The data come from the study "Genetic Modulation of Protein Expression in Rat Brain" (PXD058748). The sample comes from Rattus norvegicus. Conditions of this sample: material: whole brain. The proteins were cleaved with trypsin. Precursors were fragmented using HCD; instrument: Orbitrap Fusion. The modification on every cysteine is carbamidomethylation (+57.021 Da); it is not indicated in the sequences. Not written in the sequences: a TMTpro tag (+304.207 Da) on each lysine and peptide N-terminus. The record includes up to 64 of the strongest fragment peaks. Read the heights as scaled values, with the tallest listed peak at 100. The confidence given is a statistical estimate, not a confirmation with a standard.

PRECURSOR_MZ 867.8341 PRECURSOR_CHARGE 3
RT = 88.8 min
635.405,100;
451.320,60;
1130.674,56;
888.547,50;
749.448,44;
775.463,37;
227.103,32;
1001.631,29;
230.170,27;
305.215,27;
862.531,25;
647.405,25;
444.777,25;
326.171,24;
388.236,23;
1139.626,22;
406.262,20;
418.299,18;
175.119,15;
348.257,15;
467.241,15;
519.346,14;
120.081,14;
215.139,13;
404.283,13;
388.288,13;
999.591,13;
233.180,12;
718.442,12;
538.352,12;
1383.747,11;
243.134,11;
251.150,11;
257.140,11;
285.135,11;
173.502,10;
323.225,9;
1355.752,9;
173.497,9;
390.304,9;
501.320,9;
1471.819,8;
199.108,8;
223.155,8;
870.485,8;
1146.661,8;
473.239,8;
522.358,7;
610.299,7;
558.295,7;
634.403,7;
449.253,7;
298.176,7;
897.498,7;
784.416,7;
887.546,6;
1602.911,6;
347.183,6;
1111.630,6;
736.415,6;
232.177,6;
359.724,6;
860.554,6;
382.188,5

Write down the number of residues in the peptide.
It contains 18 residues.

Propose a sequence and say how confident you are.
TLQAGLLEPEVFHLNPSK [high]

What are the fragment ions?
120.08 imm F | 199.11 internal EP-CO | 215.14 internal LE-CO | 223.16 internal HL-CO | 227.10 internal EP | 243.13 internal LE | 251.15 internal HL | 257.14 internal FH-CO | 285.14 internal FH | 305.22 tag ion | 326.17 internal PEV | 406.26 b1 | 451.32 y1 | 473.24 internal PEVF | 519.35 b2 | 538.35 y2 | 610.30 internal PEVFH | 635.41 y3 | 647.41 b3 | 718.44 b4 | 736.42 y10^2+ | 749.45 y4 | 775.46 b5 | 860.55 a6 | 862.53 y5 | 870.49 b13^2+ | 888.55 b6 | 999.59 y6 | 1001.63 b7 | 1130.67 b8 | 1146.66 y7 | 1471.82 y10 | 1602.91 b12

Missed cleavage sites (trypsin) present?
Count: 0.

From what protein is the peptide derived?
Carnitine O-palmitoyltransferase 2, mitochondrial (Cpt2, P18886), residues 165 to 182.